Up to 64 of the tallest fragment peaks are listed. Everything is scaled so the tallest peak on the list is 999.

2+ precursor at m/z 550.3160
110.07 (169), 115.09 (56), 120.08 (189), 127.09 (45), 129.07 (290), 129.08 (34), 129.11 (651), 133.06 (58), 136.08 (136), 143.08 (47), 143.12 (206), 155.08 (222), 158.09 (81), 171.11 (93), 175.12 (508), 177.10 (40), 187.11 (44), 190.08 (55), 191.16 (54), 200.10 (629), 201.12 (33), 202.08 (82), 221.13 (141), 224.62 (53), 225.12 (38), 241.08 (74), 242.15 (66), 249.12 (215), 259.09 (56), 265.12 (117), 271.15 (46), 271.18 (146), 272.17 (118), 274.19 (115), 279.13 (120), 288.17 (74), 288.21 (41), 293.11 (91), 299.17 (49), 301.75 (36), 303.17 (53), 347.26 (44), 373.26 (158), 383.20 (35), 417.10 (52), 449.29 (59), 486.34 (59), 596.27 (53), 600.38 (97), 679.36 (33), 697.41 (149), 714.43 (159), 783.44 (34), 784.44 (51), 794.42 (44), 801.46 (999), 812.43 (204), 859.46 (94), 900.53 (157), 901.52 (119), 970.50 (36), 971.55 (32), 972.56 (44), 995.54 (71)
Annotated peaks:
- 175.12: y1 +R
- 274.19: y2 +V
- 373.26: y3 +V
- 486.34: y4 +I
- 600.38: y5 +N
- 714.43: y6 +N
- 801.46: y7 +S
- 900.53: y8 +V
- 129.07: b2 +GA
- 200.10: b3 +A
- 299.17: b4 +V
- 158.09: y1-NH3
- 697.41: y6-NH3
- 783.44: y7-H2O
- 784.44: y7-NH3
- 596.27: b7-H2O
- 271.18: a4
- 115.09: AA-CO internal
- 143.08: AA internal
- 143.12: AV-CO internal
- 171.11: AV internal
- 187.11: VS internal
- 202.08: SN internal
- 242.15: AAV internal
Leading candidate: GAAVSNNIVVR
Probability: 99%
Other possibilities: none close
Modifications: none
Precursor mass error: +2.6 ppm
Backbone bonds with an ion: 9 of 10
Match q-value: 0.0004
Source protein: Neuronal cell adhesion molecule (NRCAM, Q92823)
Location: 130-140
Organism: Homo sapiens
Order taken from the database: G1-A2

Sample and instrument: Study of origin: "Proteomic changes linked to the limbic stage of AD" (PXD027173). Derived from Homo sapiens. Digestion was done with trypsin. Note that the data were acquired on Q Exactive HF with HCD fragmentation.